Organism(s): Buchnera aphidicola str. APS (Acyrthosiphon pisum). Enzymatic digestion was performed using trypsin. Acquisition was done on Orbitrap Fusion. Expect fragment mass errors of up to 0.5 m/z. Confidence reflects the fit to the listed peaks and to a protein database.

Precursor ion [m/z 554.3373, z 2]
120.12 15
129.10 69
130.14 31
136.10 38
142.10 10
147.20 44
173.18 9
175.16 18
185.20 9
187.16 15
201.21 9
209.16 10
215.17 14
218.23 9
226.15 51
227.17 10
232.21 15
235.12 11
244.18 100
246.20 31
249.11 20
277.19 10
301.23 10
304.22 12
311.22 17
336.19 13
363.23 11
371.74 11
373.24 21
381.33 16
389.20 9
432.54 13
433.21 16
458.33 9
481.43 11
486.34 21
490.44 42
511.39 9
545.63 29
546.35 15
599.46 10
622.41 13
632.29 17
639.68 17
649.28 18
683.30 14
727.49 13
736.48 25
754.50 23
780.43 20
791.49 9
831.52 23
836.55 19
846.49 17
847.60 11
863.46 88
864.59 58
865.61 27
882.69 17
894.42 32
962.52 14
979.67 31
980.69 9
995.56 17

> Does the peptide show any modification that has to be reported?
Nope.

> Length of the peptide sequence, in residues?
9 residues.

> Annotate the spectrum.
147.20  y1 +K
244.18  y2 +P
381.33  y3 +H
304.22  y5(2+) +II
754.50  y6 +F
882.69  y7 +Q
979.67  y8 +P
490.44  y8(2+)
226.15  b2 +KP
727.49  b6
129.10  y1-H2O
363.23  y3-H2O
209.16  b2-NH3
336.19  b3-H2O
846.49  b7-H2O
836.55  a7
545.63  prec-H2O(2+)
120.12  immonium F
847.60  b7-H2O M+1
980.69  y8 M+1

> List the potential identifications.
KPQFIIHPK
Match probability: 99%
Next best: none

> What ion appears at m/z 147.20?
The peak at m/z 147.20 is the ion y1, which here means the last residue (K), charge 1+.

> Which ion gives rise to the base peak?
The ion observed at m/z 244.18 is y2. It represents the last 2 residues (PK), charge 1+.

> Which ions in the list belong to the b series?
b2 and b6.